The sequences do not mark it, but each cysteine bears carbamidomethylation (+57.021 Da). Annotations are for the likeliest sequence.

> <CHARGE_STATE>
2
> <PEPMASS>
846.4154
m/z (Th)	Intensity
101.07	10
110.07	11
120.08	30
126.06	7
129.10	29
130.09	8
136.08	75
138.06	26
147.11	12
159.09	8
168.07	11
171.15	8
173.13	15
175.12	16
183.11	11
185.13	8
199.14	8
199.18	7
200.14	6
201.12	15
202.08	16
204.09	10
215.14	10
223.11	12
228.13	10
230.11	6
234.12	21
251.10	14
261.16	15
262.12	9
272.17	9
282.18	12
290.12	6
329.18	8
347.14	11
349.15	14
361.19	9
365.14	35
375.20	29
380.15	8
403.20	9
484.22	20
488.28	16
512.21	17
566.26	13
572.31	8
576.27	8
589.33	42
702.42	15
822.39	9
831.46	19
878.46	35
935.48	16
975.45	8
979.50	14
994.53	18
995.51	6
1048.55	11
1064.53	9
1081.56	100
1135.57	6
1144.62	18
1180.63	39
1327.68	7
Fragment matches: {"120.08": "imm F", "129.10": "y1-18", "130.09": "y1-17", "136.08": "imm Y", "147.11": "y1", "200.14": "int LN-28", "202.08": "int SN", "215.14": "int IT", "223.11": "a2", "228.13": "int LN", "234.12": "int NF-28", "251.10": "b2", "261.16": "y3", "262.12": "int NF", "329.18": "int TLN", "347.14": "b3-18", "349.15": "int SNF", "361.19": "int NFV", "365.14": "b3", "375.20": "y4", "380.15": "int SYE", "484.22": "a4", "488.28": "y5", "512.21": "b4", "572.31": "y6-17", "589.33": "y6", "702.42": "y7", "831.46": "y8", "994.53": "y9", "1064.53": "y10-17", "1081.56": "y10", "1180.63": "y11"}
ID: YSNFVSYEITLNGGK
Match probability: 99%
Modifications: none
Chemical formula: C77H114N18O25
Error: -2.4 ppm
Explained intensity: 65%
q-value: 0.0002
Protein match: Heat shock protein, mitochondrial, putative (Tb11.02.0250, Q386P5)
Order not shown by the fragments: Y1-S2

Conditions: Origin (species): Trypanosoma brucei. The sample: material: cells; time: bloodstream form. The proteins underwent trypsin digestion. The mass spectrometer was Q Exactive. Processing: isotope clusters collapsed and converted to charge 1; other peaks left as measured.